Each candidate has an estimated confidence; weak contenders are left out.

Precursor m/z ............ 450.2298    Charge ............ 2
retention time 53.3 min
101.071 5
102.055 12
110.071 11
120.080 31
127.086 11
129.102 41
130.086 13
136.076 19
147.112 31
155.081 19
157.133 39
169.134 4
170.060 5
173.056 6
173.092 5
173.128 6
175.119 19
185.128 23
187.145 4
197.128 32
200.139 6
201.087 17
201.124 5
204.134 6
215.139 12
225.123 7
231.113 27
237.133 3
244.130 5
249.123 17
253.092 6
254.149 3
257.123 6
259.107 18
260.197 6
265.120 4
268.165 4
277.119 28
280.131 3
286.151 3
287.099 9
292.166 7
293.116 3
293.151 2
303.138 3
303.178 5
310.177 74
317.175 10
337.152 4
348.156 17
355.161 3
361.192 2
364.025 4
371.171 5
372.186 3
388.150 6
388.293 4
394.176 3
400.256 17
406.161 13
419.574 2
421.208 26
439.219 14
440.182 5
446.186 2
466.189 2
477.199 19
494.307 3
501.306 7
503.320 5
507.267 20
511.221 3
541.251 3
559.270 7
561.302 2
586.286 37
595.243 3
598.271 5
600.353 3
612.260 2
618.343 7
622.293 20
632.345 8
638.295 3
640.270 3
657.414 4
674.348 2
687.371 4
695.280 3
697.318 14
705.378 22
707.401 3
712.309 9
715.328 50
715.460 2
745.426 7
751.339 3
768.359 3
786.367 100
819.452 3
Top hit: IAEFEYK
ID confidence: confident
Modifications: none | Elemental formula: C43H62N8O13 | Mass error: +1.6 ppm | Explained intensity: 59% | Bonds covered: 6 of 6 | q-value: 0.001 | Order not shown by the fragments: none
Peaks accounted for: 147.112 (y1) | 310.177 (y2) | 439.219 (y3) | 586.286 (y4) | 715.328 (y5) | 786.367 (y6) | 185.128 (b2) | 129.102 (y1-18) | 130.086 (y1-17) | 292.166 (y2-18) | 293.151 (y2-17) | 421.208 (y3-18) | 697.318 (y5-18) | 768.359 (y6-18) | 157.133 (a2) | 173.092 (internal AE-28) | 201.087 (internal AE) | 249.123 (internal EF-28) | 259.107 (internal EF-18) | 265.120 (internal EY-28) | 277.119 (internal EF) | 293.116 (internal EY) | 348.156 (internal AEF) | 388.150 (internal EFE-18) | 406.161 (internal EFE) | 440.182 (internal FEY) | 477.199 (internal AEFE) | 102.055 (immonium E) | 120.080 (immonium F) | 136.076 (immonium Y)
Further peaks fit a co-eluting peptide: ELGDNISDDKLK [z=3] - 260.197 (y2) | 388.293 (y3) | 503.320 (y4) | 618.343 (y5) | 705.378 (y6)

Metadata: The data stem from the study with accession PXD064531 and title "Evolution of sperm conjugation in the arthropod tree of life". Conditions of this sample: organism: Cuerna striata; material: spermatostyles (pooled from several males); extract: SDS-PAGE gel slice, in-gel tryptic digest; fraction: gel slice 2. Digestion: trypsin. Source instrument: Orbitrap Fusion Lumos.